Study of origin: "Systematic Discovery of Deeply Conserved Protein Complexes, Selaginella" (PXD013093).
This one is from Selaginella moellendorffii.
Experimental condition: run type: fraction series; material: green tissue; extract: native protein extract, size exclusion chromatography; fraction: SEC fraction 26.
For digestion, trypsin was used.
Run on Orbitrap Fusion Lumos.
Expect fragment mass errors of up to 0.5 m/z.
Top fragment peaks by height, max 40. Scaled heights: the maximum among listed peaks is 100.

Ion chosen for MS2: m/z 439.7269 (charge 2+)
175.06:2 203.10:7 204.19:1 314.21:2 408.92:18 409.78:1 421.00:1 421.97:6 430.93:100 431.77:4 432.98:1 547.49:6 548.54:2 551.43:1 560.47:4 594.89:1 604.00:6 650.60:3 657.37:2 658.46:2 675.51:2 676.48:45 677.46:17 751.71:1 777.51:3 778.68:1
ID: TTETELGK (confidence 99%)
Precursor mass error: -0.0 ppm
Cleavages seen: 4 of 7
Protein: Agglutinin domain-containing protein (SELMODRAFT_431850, D8TE00)
Neutral mass: 877.439 Da
Peak annotations:
175.06 2 a2+
203.10 7 b2+
204.19 1 unknown
314.21 2 b3-H2O+
408.92 18 unknown
409.78 1 unknown
421.00 1 unknown
421.97 6 unknown
430.93 100 p-H2O++
431.77 4 unknown
432.98 1 unknown
547.49 6 y5+
548.54 2 y5+ isotope
551.43 1 unknown
560.47 4 unknown
594.89 1 unknown
604.00 6 unknown
650.60 3 unknown
657.37 2 unknown
658.46 2 unknown
675.51 2 b6+
676.48 45 y6+
677.46 17 y6+ isotope
751.71 1 unknown
777.51 3 y7+
778.68 1 y7+ isotope